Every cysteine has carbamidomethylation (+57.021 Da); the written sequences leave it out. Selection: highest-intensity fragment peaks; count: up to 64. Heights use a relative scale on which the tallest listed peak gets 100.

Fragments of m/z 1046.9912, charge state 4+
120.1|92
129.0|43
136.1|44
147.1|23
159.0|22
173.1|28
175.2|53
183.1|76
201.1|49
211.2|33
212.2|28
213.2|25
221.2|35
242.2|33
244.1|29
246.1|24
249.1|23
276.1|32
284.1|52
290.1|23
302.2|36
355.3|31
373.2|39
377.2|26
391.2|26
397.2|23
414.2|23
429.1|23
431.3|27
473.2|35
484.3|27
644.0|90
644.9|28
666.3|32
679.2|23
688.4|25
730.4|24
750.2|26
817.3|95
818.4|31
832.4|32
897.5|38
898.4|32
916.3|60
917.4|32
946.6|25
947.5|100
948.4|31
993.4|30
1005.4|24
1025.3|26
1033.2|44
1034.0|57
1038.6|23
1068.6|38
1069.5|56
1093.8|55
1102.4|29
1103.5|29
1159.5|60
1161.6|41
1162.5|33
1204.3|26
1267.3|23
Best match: EATFQTTEPTRDEFPLGEAGDVMFNDMIASYYINRR
Certainty: 0.90
Modified residues: none; Bonds covered: 9 of 35; Organism: Salmonella phage
Ions assigned:
y1 175.2
y10(2+) 644.0
y14(2+) 897.5
y17(2+) 1033.2
y18(2+) 1068.6
y20(2+) 1161.6
b2 201.1
b3 302.2
b9 1005.4
b2-H2O 183.1
b4-H2O 431.3
a2 173.1
F immonium 120.1
Y immonium 136.1

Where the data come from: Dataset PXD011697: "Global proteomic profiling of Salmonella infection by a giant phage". The sample is from Salmonella phage SPN3US. Experimental condition: material: cells; medium: M9CA medium with glucose. The digestion used trypsin. The mass spectrometer was Orbitrap Fusion Lumos. Expect fragment mass errors of up to 0.5 m/z.